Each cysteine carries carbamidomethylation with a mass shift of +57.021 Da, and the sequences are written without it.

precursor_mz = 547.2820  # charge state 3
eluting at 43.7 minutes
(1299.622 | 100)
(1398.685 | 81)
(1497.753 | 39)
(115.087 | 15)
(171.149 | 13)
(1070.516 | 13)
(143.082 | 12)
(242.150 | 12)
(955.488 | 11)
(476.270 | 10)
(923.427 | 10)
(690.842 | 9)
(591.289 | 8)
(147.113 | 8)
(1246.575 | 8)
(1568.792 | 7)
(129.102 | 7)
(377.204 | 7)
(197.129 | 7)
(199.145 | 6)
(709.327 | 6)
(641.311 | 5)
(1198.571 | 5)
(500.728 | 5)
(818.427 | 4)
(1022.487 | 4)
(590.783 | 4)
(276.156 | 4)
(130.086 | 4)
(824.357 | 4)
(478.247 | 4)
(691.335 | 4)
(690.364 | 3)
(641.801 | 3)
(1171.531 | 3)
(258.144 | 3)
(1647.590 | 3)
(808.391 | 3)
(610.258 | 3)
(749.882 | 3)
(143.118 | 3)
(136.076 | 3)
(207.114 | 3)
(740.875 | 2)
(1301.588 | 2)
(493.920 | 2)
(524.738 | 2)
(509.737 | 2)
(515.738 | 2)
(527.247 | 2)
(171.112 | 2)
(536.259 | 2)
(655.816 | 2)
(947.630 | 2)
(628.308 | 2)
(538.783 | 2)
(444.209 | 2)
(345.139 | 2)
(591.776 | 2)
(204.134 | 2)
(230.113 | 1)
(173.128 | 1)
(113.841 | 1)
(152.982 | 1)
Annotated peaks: 147.113 y1 +K | 276.156 y2 +E | 377.204 y3 +T | 476.270 y4 +V | 690.364 y6 +VD | 818.427 y7 +Q | 955.488 y8 +H | 478.247 y8^2 | 1070.516 y9 +D | 1198.571 y10 +Q | 1299.622 y11 +T | 1398.685 y12 +V | 1497.753 y13 +V | 1568.792 y14 +A | 143.082 b2 +AA | 242.150 b3 +V | 129.102 y1-H2O | 130.086 y1-NH3 | 258.144 y2-H2O | 527.247 y9-NH3^2 | 590.783 y10-H2O^2 | 641.311 y11-H2O^2 | 641.801 y11-NH3^2 | 690.842 y12-H2O^2 | 691.335 y12-NH3^2 | 740.875 y13-NH3^2 | 115.087 a2 | 143.118 internal AV-CO | 171.112 internal AV | 171.149 internal VV-CO | 199.145 internal VV | 230.113 internal TQ | 345.139 internal TQD | 444.209 internal VTQD
Top candidate: AAVVTQDHQVDVTEK
Confidence: 0.99
Molecular formula: C69H114N20O26
Calculated monoisotopic mass: 1638.8213 Da
Error: +1.7 ppm
Intensity explained: 80%
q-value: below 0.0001
Measured neutral mass: 1638.824 Da
Residues the ladder does not order: V10-D11

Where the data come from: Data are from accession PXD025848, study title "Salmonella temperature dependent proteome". Sample: Salmonella enterica subsp. enterica serovar Typhimurium str. 14028S. Sample conditions: strain: 14028s (NCTC 12023); genotype: wild type; material: whole cell lysate; treatment: growth temperature 20 °C; medium: LB medium. The peptides come from proteins digested with trypsin. What were the spectra measured on? Q Exactive.